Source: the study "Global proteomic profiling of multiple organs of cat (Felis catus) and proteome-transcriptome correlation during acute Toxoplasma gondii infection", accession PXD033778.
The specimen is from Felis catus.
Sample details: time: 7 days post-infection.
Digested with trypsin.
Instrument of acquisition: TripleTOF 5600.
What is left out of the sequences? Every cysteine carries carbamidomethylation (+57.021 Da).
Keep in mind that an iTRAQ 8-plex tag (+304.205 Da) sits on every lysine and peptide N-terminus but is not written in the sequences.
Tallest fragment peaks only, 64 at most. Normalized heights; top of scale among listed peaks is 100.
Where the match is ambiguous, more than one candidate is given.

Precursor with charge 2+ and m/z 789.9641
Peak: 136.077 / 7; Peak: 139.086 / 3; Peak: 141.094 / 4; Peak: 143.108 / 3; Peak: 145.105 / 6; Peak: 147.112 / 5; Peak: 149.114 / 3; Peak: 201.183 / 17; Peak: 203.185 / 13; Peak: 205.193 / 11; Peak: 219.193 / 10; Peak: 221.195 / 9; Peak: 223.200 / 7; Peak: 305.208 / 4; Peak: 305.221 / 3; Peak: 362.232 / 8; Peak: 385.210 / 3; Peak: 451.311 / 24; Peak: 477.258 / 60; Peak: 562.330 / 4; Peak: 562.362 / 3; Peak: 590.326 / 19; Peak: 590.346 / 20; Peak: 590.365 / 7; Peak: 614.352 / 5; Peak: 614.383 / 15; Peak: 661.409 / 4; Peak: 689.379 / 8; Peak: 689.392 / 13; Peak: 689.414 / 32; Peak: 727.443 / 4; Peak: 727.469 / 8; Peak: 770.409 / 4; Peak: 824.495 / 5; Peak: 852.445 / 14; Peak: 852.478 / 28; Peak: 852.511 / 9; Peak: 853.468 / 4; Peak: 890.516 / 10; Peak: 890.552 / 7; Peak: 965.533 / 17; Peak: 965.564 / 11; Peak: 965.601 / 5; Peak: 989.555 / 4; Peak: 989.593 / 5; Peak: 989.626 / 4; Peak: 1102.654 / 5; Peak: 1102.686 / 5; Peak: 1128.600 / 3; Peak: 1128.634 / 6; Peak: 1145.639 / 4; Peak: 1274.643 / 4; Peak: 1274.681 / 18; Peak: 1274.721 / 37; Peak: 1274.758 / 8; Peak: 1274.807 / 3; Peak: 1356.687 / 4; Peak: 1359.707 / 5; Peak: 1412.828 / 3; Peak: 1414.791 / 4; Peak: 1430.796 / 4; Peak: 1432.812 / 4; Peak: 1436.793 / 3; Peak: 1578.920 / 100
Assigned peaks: 451.311 y1 +K; 614.383 y2 +Y; 727.469 y3 +I; 890.516 y4 +Y; 989.593 y5 +V; 1102.686 y6 +I; 362.232 b1 +G; 477.258 b2 +D; 590.346 b3 +I; 689.414 b4 +V; 852.478 b5 +Y; 965.564 b6 +I; 1128.634 b7 +Y; 136.077 immonium Y
Assignment: GDIVYIYK (99%)
Elemental formula: C61[13C]14H119N15[15N]2O19; Error: -9.0 ppm; Explained intensity: 35%; From protein: Sorbin and SH3 domain containing 1 (SORBS1, A0ABI7WUS8); Position in protein: 993-1000; Organism: Felis catus; Neutral mass: 1577.914 Da; Residues the ladder does not order: none